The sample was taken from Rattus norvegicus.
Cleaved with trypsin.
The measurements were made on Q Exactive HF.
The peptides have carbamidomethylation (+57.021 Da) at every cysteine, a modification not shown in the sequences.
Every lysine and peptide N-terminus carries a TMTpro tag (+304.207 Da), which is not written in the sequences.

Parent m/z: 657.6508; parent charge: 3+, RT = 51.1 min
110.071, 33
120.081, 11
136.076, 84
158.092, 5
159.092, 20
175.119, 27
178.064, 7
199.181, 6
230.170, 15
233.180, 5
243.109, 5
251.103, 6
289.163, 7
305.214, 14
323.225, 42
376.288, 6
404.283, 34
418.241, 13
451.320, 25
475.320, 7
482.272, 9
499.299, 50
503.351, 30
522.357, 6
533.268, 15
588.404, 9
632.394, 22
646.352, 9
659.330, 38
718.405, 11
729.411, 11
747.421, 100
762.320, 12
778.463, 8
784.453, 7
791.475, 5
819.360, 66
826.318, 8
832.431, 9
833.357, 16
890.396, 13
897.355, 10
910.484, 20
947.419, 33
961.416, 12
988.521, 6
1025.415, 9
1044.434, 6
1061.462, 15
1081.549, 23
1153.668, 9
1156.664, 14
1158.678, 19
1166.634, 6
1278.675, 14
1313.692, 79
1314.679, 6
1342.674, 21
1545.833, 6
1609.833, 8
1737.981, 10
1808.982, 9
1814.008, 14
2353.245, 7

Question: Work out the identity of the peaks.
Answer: 136.076 Y immonium | 158.092 y1-NH3 | 175.119 y1 | 243.109 internal NGA | 289.163 y2 | 305.214 cleaved tag | 376.288 a1 | 404.283 b1 | 482.272 y4-NH3 | 499.299 y4 | 503.351 b2 | 632.394 b3 | 659.330 y5 | 729.411 b4-H2O | 747.421 b4 | 819.360 y6 | 890.396 y7 | 910.484 b5 | 947.419 y8 | 1044.434 y9-NH3 | 1061.462 y9 | 1081.549 b7

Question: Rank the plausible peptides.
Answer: VVEDYNGACCPLNR
Match confidence: 99%
Close rivals: none